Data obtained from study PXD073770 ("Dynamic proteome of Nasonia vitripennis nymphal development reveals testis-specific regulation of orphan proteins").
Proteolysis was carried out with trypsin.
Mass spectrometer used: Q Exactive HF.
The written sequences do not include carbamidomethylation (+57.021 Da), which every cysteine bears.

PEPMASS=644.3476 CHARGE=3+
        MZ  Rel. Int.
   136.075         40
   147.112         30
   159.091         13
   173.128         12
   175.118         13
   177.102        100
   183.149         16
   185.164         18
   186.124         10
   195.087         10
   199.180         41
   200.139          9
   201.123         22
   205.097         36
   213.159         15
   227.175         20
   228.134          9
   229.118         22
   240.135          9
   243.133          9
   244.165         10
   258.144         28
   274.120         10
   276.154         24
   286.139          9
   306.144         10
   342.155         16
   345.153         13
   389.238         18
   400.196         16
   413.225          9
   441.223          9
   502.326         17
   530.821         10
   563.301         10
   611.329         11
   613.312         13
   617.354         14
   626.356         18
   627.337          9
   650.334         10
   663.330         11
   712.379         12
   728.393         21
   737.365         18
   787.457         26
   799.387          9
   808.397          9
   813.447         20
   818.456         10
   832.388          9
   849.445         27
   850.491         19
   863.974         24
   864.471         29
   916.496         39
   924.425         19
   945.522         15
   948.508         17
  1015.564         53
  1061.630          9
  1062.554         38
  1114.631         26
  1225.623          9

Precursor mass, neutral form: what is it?
With 1.00728 as the proton mass, (m/z − 1.00728) × 3 = 1930.021 Da.

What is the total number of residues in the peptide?
18 amino acid residues.

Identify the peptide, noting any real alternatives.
{"GFTGIFGHVVEGLDLIEK": "almost certain"}

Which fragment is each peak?
147.112	y1
276.154	y2
389.238	y3
502.326	y4
617.354	y5
787.457	y7
916.496	y8
1015.564	y9
1114.631	y10
626.356	y11 2+
728.393	y13 2+
813.447	y15 2+
863.974	y16 2+
205.097	b2
306.144	b3
258.144	y2-H2O
345.153	b4-H2O
799.387	b8-H2O
400.196	b8-H2O 2+
177.102	a2
195.087	int GH
199.180	int LI-CO
201.123	int VE-CO
227.175	int LI
229.118	int VE
243.133	int IE
286.139	int VEG
342.155	int FGH
441.223	int FGHV
864.471	y16 2+ isotope

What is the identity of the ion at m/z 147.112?
The peak at m/z 147.112 belongs to y1, i.e. the last residue (K), charge 1+.